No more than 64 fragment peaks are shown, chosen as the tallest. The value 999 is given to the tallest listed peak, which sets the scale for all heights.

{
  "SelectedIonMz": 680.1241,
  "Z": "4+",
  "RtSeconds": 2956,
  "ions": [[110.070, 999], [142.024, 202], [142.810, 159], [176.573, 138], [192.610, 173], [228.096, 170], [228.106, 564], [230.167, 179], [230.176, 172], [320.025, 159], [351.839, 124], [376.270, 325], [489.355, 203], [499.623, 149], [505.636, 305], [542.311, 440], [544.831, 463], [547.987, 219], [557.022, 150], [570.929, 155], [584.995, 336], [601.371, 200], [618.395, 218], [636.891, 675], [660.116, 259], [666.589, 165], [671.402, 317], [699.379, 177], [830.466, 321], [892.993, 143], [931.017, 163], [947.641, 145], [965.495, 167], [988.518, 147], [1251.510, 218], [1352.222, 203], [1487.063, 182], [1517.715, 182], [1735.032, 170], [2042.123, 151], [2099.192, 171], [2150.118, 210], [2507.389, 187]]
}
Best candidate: (tmt)-SK(tmt)LETAIASHQQAM(ox)EELK(tmt) 99%
Calculated monoisotopic mass: 2716.5038 Da; Precursor mass error: -13.4 ppm; Intensity explained: 47%; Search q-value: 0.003; Protein: CAP-Gly domain-containing linker protein 1 (Clip1, Q922J3); Protein positions: 578-595; Protein's organism: Mus musculus; Precursor neutral mass: 2716.467 Da; Order not fixed by the main ion series: S1-A6, S9-H10, A13-E15
Peaks accounted for:
110.070 → imm H
230.167 → tag ion
376.270 → y1
489.355 → y2
499.623 → b10^3
542.311 → b11^3
544.831 → b6^2
584.995 → b12^3
601.371 → b7^2
618.395 → y3
636.891 → b8^2
671.402 → b9-18^2
830.466 → y5-64
965.495 → y6

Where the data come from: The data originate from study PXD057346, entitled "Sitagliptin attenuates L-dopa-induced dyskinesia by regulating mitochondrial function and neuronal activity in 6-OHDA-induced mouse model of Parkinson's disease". The sample is from Mus musculus. Sample details: run type: fraction series; material: striatum; mixed conditions: vehicle + L-dopa and sitagliptin + L-dopa; fraction: fraction 05. Proteins were proteolysed with trypsin. Mass spectrometer: Orbitrap Exploris 240. Fragmentation method: HCD.